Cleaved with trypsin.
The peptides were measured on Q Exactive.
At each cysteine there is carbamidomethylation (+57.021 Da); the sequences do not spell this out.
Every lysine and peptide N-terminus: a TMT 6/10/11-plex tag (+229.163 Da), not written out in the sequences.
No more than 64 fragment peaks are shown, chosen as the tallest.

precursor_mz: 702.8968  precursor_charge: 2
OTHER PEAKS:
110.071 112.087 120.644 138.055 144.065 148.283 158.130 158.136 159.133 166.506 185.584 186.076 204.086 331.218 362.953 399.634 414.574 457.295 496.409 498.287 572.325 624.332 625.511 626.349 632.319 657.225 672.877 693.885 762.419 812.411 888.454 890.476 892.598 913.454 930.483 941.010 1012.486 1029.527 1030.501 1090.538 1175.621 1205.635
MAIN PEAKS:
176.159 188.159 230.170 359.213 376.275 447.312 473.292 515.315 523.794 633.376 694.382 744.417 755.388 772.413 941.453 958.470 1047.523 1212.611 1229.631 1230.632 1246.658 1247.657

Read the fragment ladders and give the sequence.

The precursor m/z of 702.8968 at charge 2+ translates to a neutral mass of 1403.779 Da.

The y ions, taken from the C-terminus, build up from water plus a proton (19.018):
y1 376.275: +357.257 = K(+229.16)
y2 447.312: +71.037 = A
y 633.376: +186.064 = a gap that could be W, or A + D, or E + G
y 762.419: +129.043 = E
y 890.476: +128.057 = Q
The last y ion falls 514.31 short of MH+, which corresponds to a gap that could be E + R, or V + W, after taking off the terminal +229.16

b series, read from the N-terminus, starting from a proton (1.007):
b1 359.213: +358.206 = E with the terminal +229.16
b2 515.315: +156.102 = R
b4 772.413: +257.098 = a gap that could be A + W, or C(+57.02) + P, or E + Q
b6 958.470: +186.057 = a gap that could be A + D, or E + G
Remaining mass between the last b ion and MH+ - H2O: 428.31 = a gap that could be A + K(+229.16)

The steps fix ERQE[186.057]AK, where a mass stands for residues that they leave open.

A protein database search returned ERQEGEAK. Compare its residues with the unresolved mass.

186.057 Da is GE, whose residues add up to 186.064.
Total: 1403.777 Da calculated, 1403.779 Da from the precursor.

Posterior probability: 0.99
Peak identities: immonium R-NH3 = 112.087 | whole tag = 230.170 | a1 = 331.218 | b1 = 359.213 | y1 = 376.275 | y2 = 447.312 | b2-NH3 = 498.287 | b2 = 515.315 | y7 2+ = 523.794 | b3-NH3 = 626.349 | y4 = 633.376 | precursor-H2O 2+ = 693.885 | precursor-NH3 2+ = 694.382 | a4 = 744.417 | b4-NH3 = 755.388 | y5 = 762.419 | b4 = 772.413 | b5-NH3 = 812.411 | y6 = 890.476 | a6 = 930.483 | b6-NH3 = 941.453 | b6 = 958.470 | b7-NH3 = 1012.486